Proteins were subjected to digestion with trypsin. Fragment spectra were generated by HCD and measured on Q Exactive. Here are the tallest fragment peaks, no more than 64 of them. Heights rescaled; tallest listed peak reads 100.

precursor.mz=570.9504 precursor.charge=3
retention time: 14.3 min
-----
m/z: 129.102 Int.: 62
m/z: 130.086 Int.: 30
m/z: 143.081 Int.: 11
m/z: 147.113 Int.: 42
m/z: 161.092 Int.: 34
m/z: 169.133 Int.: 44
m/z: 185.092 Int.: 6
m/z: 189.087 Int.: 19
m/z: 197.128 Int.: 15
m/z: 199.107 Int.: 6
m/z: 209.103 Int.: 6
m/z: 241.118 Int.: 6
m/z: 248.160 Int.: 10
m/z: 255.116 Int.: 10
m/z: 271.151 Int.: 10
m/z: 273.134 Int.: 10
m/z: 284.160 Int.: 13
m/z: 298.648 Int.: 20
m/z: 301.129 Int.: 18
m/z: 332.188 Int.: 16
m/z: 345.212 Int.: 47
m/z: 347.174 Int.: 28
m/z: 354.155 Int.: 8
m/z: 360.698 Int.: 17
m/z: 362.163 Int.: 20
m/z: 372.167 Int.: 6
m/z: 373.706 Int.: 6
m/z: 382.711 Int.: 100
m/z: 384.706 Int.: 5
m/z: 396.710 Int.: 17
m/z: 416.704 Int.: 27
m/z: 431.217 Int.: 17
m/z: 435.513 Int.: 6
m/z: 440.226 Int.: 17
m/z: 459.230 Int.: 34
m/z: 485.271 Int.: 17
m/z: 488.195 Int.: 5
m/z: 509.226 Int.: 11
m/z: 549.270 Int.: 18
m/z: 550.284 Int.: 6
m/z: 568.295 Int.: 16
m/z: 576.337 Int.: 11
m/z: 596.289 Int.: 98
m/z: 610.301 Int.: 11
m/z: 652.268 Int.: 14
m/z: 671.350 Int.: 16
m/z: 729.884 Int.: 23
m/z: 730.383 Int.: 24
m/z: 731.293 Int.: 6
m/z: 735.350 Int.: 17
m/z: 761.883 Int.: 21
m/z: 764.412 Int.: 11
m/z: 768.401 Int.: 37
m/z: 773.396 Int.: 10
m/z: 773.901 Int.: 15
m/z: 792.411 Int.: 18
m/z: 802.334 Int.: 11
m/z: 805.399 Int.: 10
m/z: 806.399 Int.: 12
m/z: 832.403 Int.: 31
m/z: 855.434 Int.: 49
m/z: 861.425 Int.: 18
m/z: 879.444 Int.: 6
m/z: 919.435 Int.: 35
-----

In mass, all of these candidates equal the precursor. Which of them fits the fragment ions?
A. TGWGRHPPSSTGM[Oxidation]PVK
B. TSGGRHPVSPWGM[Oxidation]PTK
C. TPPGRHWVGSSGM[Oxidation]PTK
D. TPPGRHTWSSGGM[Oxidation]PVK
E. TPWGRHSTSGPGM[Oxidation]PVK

(B)
b and y ions matched: 2 for A, 20 for B, 7 for C, 3 for D and 3 for E.

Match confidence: confident, 99%
Annotation:
m/z 129.102: y1-H2O
m/z 130.086: y1-NH3
m/z 147.113: y1
m/z 161.092: a2
m/z 169.133: int. PV-CO
m/z 185.092: int. SP
m/z 189.087: b2
m/z 197.128: int. PV
m/z 199.107: int. PT
m/z 248.160: y2
m/z 271.151: int. GGR
m/z 284.160: int. PVS
m/z 298.648: b6²⁺
m/z 345.212: y3
m/z 347.174: b7²⁺
m/z 384.706: y7-CH4SO²⁺
m/z 396.710: b8²⁺
m/z 416.704: y7²⁺
m/z 431.217: b9-H2O²⁺
m/z 440.226: b9²⁺
m/z 459.230: b5
m/z 485.271: y5-CH4SO
m/z 488.195: int. PWGM[Oxidation]
m/z 549.270: y5
m/z 568.295: a6
m/z 596.289: b6
m/z 610.301: b12²⁺
m/z 671.350: y6-CH4SO
m/z 729.884: y14-CH4SO²⁺
m/z 730.383: y14-CH4SO²⁺+i
m/z 735.350: y6
m/z 761.883: y14²⁺
m/z 764.412: a8
m/z 768.401: y7-CH4SO
m/z 773.396: y15-CH4SO²⁺
m/z 773.901: y15-CH4SO²⁺+i
m/z 792.411: b8
m/z 805.399: y15²⁺
m/z 832.403: y7
m/z 855.434: y8-CH4SO
m/z 861.425: b9-H2O
m/z 879.444: b9
m/z 919.435: y8